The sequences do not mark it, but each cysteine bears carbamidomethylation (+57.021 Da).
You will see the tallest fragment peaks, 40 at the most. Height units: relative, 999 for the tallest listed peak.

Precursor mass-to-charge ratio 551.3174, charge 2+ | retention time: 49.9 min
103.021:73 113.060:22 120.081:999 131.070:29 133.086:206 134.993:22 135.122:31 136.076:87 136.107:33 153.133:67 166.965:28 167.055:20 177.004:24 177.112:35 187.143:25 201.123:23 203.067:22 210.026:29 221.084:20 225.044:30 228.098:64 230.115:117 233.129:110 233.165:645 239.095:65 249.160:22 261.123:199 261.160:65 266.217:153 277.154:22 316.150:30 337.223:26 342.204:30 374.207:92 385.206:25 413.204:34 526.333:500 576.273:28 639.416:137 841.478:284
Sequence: FISDIPYLK(+6.02) (confidence 0.99)
Formula: C48[13C]6H82N10O14 | Error: -1.0 ppm | Intensity explained: 79% | Cleavages seen: 5 of 8 | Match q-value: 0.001 | Protein: LINE-1 type transposase domain-containing protein 1 (L1td1, Q587J6) | Observed mass: 1100.620 Da | Order taken from the database: F1-I2, S3-D4, P6-Y7
Peak annotations:
120.08,immonium F
135.12,y1-H2O
136.08,immonium Y
136.11,y1-NH3
153.13,y1
201.12,IS internal
203.07,SD internal
233.13,PY-CO internal
233.17,a2
249.16,YL-CO internal
261.12,PY internal
261.16,b2
266.22,y2
277.15,YL internal
316.15,ISD internal
374.21,IPY internal
413.20,SDIP internal
526.33,y4
639.42,y5
841.48,y7

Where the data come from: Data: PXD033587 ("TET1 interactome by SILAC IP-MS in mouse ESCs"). Sample: Mus musculus. The study asks whether TET1 has catalytic activity-independent functions at bivalent genes in mouse embryonic stem cells by mapping its protein interactome. FLAG-tagged TET1 immunoprecipitates were compared with empty-vector immunoprecipitates by SILAC, in two label-swapped biological replicates. Experimental condition: material: embryonic stem cells; silac mix: Tet1 FLAG IP (light) vs empty vector IP (heavy). Proteolysis was carried out with trypsin. Run on LTQ Orbitrap Velos, fragmented with HCD.